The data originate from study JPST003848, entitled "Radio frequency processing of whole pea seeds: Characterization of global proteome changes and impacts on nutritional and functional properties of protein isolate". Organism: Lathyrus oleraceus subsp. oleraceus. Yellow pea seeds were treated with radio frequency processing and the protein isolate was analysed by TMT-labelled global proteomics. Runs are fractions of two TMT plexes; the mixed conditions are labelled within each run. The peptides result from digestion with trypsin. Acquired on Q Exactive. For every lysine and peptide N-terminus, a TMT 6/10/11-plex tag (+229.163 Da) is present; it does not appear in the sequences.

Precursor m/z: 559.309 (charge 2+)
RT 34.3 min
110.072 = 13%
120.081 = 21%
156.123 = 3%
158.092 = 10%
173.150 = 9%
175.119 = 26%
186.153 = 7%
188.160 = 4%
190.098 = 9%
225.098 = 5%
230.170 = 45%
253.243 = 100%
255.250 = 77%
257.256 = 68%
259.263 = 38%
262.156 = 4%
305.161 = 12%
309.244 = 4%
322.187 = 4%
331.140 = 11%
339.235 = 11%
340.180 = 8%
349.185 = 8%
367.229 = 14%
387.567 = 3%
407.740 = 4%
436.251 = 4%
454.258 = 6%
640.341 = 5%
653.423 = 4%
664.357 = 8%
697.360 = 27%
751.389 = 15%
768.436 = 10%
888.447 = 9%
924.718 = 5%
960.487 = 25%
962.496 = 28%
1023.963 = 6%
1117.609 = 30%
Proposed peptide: HSWGVFR - 0.99
Mods: only the fixed ones | Molecular formula: C50[13C]4H77N14[15N]O11 | Source protein: N-carbamoylputrescine amidase (KIW84_014776, A0A9D5BNQ5) | Protein positions: 274-280 | Organism: Pisum sativum | Neutral mass: 1116.603 Da | Stretches of unproven order: none
Interpreted peaks:
* 230.170 = cleaved tag
* 1117.609 = precursor
* 697.360 = b4
* 175.119 = y1
* 120.081 = Imm-F
* 751.389 = y6
* 367.229 = b1
* 110.072 = Imm-H
* 305.161 = y2-17
* 339.235 = a1
* 331.140 = internal-SWG
* 158.092 = y1-17
* 340.180 = b4-18(2+)
* 349.185 = b4(2+)
* 664.357 = y5
* 454.258 = b2
* 640.341 = b3
* 436.251 = b2-18
* 322.187 = y2